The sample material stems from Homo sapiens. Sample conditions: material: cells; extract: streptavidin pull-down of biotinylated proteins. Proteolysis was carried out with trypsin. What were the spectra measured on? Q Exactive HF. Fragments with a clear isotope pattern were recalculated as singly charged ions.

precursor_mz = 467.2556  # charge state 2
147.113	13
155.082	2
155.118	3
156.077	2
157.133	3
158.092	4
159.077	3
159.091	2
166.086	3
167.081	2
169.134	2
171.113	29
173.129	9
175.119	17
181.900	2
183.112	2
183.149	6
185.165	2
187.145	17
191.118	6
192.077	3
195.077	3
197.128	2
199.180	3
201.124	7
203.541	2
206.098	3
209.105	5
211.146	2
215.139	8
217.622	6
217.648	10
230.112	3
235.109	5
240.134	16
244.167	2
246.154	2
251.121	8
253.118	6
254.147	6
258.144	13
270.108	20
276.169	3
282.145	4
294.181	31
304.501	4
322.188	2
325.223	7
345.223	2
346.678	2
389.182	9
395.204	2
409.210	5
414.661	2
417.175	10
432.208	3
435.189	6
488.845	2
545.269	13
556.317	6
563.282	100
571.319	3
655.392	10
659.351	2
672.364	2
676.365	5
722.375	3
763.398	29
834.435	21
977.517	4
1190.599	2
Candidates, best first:
1. VASLPGDFK, probability 0.99
Calculated monoisotopic mass: 932.4967 Da
Precursor error: -0.1 ppm
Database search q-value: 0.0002
Protein: Retinoic acid-induced protein 1 (RAI1, Q7Z5J4)
Position in protein: 803-811
Protein's organism: Homo sapiens
Residues the ladder does not order: P5-G6
Matched peaks:
  147.113 y1
  155.082 internal-PG
  159.077 internal-AS
  171.113 b2
  173.129 internal-SL-CO
  183.112 internal-SL-H2O
  183.149 internal-LP-CO
  201.124 internal-SL
  211.146 internal-LP
  240.134 b3-H2O
  258.144 b3
  270.108 internal-PGD
  276.169 y2-H2O
  282.145 y5²⁺
  294.181 y2
  409.210 y3
  417.175 internal-PGDF
  545.269 y5-H2O
  563.282 y5
  676.365 y6
  763.398 y7
  834.435 y8